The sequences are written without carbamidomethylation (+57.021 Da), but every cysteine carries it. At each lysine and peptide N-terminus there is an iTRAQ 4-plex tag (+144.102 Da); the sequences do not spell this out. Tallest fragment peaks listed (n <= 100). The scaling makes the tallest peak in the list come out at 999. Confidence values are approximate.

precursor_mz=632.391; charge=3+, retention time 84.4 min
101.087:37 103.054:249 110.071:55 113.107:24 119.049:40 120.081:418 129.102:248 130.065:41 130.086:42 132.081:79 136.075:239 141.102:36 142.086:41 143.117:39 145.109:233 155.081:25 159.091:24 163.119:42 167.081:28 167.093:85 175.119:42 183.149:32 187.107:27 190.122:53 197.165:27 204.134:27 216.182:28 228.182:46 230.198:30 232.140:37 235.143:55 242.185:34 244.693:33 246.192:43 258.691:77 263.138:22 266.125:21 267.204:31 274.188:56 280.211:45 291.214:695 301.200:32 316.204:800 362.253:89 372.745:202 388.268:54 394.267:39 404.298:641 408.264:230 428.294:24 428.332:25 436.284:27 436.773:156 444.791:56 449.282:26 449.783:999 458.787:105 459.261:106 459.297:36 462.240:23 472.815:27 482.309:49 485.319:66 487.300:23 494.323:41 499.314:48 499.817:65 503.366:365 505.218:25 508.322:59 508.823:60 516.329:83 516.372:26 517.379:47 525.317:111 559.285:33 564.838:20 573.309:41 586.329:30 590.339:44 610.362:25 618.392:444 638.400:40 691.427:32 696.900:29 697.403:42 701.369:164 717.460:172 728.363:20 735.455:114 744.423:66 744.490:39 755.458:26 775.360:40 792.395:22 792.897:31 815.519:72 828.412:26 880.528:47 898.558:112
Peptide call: VKDLATVYVDVLK
Match probability: 99%
Molecular formula: C80[13C]9H151N18[15N]3O23; Calculated mass: 1894.1505 Da; Backbone bonds with an ion: 11 of 12; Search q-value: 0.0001; Taxon: Homo sapiens; Measured neutral mass: 1894.151 Da
Marked peaks: y1 +K at 291.214, y2 +L at 404.298, y3 +V at 503.366, y4 +D at 618.392, y5 +V at 717.460, y6 +Y at 880.528, b2 +VK at 516.372, b2^2 at 258.691, b3^2 +D at 316.204, b4 +L at 744.490, b4^2 at 372.745, b5 +A at 815.519, b5^2 at 408.264, b6^2 +T at 458.787, b7^2 +V at 508.322, b10^2 +YVD at 696.900, y1-17 at 274.188, b6-18 at 898.558, b6-18^2 at 449.783, b7-18^2 at 499.314, a1 at 216.182, int(VY-28) at 235.143, int(VY) at 263.138, immonium Y at 136.075, tag ion at 145.109, b7^2 13C at 508.823, b10^2 13C at 697.403

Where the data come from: Sample: Homo sapiens. Recorded for this sample: material: brain vessel tissue; groups in itraq mix: control and three intracranial aneurysm subgroups (pooled). Proteins were cut into peptides with trypsin. Spectra were recorded on LTQ Orbitrap using HCD fragmentation.